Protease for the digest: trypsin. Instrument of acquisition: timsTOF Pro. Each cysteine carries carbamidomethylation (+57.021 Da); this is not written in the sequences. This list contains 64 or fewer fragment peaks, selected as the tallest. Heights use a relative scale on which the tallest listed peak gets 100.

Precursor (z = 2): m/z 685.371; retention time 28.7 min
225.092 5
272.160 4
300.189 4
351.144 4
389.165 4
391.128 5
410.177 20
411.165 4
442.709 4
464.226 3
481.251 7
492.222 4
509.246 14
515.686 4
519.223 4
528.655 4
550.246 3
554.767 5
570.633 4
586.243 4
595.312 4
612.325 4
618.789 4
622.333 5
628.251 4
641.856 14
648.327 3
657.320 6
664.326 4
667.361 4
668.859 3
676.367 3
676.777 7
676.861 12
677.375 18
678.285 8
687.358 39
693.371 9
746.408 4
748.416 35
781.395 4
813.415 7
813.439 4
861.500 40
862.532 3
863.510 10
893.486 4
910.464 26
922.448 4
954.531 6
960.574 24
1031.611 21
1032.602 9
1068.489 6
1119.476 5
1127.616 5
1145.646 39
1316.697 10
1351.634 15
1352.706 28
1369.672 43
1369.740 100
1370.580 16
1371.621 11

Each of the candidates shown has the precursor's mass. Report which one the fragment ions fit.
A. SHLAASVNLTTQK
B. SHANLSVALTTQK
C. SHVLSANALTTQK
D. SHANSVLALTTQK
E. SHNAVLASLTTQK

SHNAVLASLTTQK, choice E.

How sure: 99%
Fragment ions: 272.16 [internal LAS], 410.18 [b4], 481.25 [a5], 492.22 [b5-NH3], 509.25 [b5], 612.33 [b12++], 622.33 [b6], 641.86 [y12++], 676.37 [prec-H2O++], 676.86 [prec-NH3++], 677.38 [y6], 693.37 [b7], 748.42 [y7], 861.50 [y8], 893.49 [b9], 960.57 [y9], 1031.61 [y10], 1145.65 [y11], 1369.74 [prec]